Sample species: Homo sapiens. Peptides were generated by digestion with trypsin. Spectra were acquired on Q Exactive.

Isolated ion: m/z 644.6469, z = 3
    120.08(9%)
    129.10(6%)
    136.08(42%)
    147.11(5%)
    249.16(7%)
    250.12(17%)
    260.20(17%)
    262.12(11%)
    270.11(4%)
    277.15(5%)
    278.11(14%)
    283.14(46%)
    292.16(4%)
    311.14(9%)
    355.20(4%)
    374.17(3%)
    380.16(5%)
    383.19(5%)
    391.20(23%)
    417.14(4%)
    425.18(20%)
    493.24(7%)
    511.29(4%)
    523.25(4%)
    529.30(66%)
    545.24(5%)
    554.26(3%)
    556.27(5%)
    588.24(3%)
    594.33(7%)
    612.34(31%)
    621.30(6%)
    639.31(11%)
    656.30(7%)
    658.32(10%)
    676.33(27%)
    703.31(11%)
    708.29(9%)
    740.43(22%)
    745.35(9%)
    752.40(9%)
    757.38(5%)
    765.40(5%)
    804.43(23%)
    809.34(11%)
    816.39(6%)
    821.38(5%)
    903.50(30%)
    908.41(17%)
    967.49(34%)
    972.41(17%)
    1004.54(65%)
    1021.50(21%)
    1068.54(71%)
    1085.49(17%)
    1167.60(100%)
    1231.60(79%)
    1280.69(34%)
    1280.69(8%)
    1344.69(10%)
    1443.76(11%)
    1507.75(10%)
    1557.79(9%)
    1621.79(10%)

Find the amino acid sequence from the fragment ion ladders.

The precursor is at m/z 644.6469, its charge is 3+, and its neutral mass is 1930.919 Da.

The y ladder begins at 19.018 (water plus a proton) and is read from the C-terminus:
y1 147.11: +128.09 = K
y2 260.20: +113.09 = L/I
y 529.30: +269.10 = a gap, left open
y 676.33: +147.03 = M(+15.99)
y 804.43: +128.10 = K
y 967.49: +163.06 = Y
y 1068.54: +101.05 = T
y 1231.60: +163.06 = Y
y 1344.69: +113.09 = L/I
y 1507.75: +163.06 = Y
y 1621.79: +114.04 = N
Last y ion to whole peptide (MH+): 310.14 = possibly F + Y (order not shown)

b ladder, read from the N-terminal end, beginning with a proton (1.007):
b2 311.14: +310.13 = possibly F + Y (order not shown)
b3 425.18: +114.04 = N
b4 588.24: +163.06 = Y

From these steps alone: <310.13>NYLYTYKM(ox)<269.10>LK. L is written for L/I.

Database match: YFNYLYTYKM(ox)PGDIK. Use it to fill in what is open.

Gap 310.13 -> YF (310.132)
Gap 269.10 -> PGD (269.101)
Its calculated mass is 1930.918 Da, and the precursor gives 1930.919.

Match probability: 99%
Labelled peaks: y10-CH4SO = 1167.60, y10 = 1231.60, y9 = 1068.54, y5 = 529.30, y9-CH4SO = 1004.54, a2 = 283.14, Y immonium = 136.08, y11-CH4SO = 1280.69, y8 = 967.49, y6-CH4SO = 612.34, y8-CH4SO = 903.50, y6 = 676.33, internal-NYL = 391.20, y7 = 804.43, y7-CH4SO = 740.43, b3 = 425.18, internal-NY-CO = 250.12, y2 = 260.20, internal-NY = 278.11, internal-FN = 262.12, y12-CH4SO = 1443.76, y6-H2O = 658.32, y11 = 1344.69, y12 = 1507.75, y13 = 1621.79, F immonium = 120.08, y13-CH4SO = 1557.79, b2 = 311.14, internal-YL-CO = 249.16, y1-H2O = 129.10, internal-PGDI = 383.19, internal-YTYK = 556.27, internal-YL = 277.15, y1 = 147.11, y5-H2O = 511.29, internal-YK = 292.16, internal-PGD = 270.11, internal-M(ox)PGD = 417.14, internal-NYLY = 554.26, b4 = 588.24